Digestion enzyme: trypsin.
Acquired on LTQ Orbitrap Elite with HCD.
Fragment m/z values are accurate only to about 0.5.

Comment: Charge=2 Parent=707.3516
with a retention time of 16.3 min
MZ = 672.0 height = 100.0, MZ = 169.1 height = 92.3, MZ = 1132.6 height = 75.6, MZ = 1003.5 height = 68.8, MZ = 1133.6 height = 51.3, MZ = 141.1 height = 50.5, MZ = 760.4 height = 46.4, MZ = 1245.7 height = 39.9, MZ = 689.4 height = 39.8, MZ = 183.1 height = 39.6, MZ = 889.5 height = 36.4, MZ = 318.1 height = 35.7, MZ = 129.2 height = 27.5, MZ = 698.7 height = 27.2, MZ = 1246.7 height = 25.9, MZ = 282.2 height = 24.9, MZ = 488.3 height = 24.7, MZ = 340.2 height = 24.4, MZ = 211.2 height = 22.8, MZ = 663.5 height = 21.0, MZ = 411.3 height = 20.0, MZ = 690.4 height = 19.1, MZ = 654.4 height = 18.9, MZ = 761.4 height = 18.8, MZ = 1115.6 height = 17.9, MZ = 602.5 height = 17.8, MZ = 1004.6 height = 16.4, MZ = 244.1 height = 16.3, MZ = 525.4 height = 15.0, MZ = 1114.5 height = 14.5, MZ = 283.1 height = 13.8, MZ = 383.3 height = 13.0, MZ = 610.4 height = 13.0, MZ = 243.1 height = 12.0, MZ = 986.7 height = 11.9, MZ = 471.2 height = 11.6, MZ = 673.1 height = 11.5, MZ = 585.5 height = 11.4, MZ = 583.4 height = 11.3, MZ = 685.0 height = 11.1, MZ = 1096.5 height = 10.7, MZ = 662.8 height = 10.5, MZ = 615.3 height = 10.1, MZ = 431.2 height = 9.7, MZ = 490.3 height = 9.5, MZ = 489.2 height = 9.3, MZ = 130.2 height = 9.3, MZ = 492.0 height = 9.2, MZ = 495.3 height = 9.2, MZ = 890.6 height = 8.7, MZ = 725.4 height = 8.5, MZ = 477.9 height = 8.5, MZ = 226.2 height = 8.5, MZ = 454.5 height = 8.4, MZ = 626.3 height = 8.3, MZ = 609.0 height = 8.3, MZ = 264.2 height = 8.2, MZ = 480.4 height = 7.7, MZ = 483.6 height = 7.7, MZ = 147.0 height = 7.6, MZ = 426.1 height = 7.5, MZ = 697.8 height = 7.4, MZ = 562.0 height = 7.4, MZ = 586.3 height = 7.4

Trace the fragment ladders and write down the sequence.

The neutral mass of the precursor (m/z 707.3516, 2+) is 1412.689 Da.

y ladder (C-terminus first), start = water + proton (19.018):
y1 147.0: +128.0 = K/Q
y3 318.1: +171.1 = possibly G + N (order not shown)
y4 431.2: +113.1 = L/I
y5 488.3: +57.1 = G
y6 602.5: +114.2 = N
y7 689.4: +86.9 = S
y8 760.4: +71.0 = A
y9 889.5: +129.1 = E
y10 1003.5: +114.0 = N
y11 1132.6: +129.1 = E
y12 1245.7: +113.1 = L/I
From the final y ion to the whole peptide (MH+): 168.0 = possibly A + P (order not shown)

Reading the b ions from the N-terminus, with a proton (1.007) as the start:
b2 169.1: +168.1 = possibly A + P (order not shown)
b3 282.2: +113.1 = L/I
b4 411.3: +129.1 = E
b5 525.4: +114.1 = N
b6 654.4: +129.0 = E
b7 725.4: +71.0 = A
b? 1096.5: +371.1 = residues not identified by this step
From the last b ion up to MH+ less water: 299.2 = possibly L/I + W (order not shown)

So far the sequence reads <gap 168.1>LENEASNGL<gap 171.1>(K/Q), with masses in place of the unread parts. Each L may be isoleucine.

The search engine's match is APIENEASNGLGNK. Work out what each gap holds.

168.1 Da is AP, whose residues add up to 168.090.
171.1 Da is GN, whose residues add up to 171.064.
Whole peptide: calculated 1412.690 Da, measured 1412.689.

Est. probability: 0.99
Annotated peaks:
y1: 147.0
y3: 318.1
y4: 431.2
y5: 488.3
y6: 602.5
y7: 689.4
y8: 760.4
y9: 889.5
y10: 1003.5
y11: 1132.6
y12: 1245.7
y13²⁺: 672.0
b2: 169.1
b3: 282.2
b4: 411.3
b5: 525.4
b6: 654.4
b7: 725.4
b11: 1096.5
y1-H2O: 129.2
y2-H2O: 243.1
y5-NH3: 471.2
y11-H2O: 1114.5
b3-H2O: 264.2
a2: 141.1
a4: 383.3
a6: 626.3
y5+i: 489.2
y7+i: 690.4
y8+i: 761.4
y9+i: 890.6
y10+i: 1004.6
y11+i: 1133.6
y12+i: 1246.7